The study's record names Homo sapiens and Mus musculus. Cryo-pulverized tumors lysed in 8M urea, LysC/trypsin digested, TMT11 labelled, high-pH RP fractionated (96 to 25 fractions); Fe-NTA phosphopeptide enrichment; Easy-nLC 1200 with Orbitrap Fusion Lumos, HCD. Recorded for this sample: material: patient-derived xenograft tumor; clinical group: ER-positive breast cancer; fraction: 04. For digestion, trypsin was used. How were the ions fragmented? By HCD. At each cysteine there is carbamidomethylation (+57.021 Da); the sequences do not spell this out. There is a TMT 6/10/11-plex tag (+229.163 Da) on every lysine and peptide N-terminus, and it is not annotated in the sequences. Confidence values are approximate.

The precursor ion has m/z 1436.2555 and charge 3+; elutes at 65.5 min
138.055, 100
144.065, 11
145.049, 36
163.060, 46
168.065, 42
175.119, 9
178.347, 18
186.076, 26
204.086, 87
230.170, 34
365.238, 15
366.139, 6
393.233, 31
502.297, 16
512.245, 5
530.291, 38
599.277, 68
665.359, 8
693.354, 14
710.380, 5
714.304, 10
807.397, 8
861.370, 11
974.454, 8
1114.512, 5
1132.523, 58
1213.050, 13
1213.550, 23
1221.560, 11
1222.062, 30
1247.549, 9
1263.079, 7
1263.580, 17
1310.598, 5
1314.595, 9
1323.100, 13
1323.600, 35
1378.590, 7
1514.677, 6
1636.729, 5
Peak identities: 175.119 = y1 +R, 512.245 = y4 +SYS, 599.277 = y5 +S, 714.304 = y6 +D, 861.370 = y7 +F, 974.454 = y8 +L, 1132.523 = y10 +GT, 1247.549 = y11 +D, 1378.590 = y12 +M, 393.233 = b1 +Y, 530.291 = b2 +H, 693.354 = b3 +Y, 807.397 = b4 +N, 1310.598 = b9, 1114.512 = y10-H2O, 365.238 = a1, 502.297 = a2, 665.359 = a3, 138.055 = HexNAc fragment oxonium, 144.065 = HexNAc fragment oxonium, 168.065 = HexNAc-2H2O oxonium, 186.076 = HexNAc-H2O oxonium, 204.086 = HexNAc oxonium, 366.139 = HexHexNAc oxonium, 1221.560 = Y0²⁺, 1323.100 = Y1²⁺, 230.170 = intact tag, 1222.062 = Y0²⁺+i, 1323.600 = Y1²⁺+i
Potential peptides:
#1 YHYN(+1864.63)GSLMDGTLFDSSYSR (90%)
Chemical formula: C175[13C]4H273N28[15N]O90S | Error: -1.3 ppm | Share of listed intensity explained: 80% | Bond coverage: 13 of 18 | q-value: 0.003 | Neutral mass: 4305.745 Da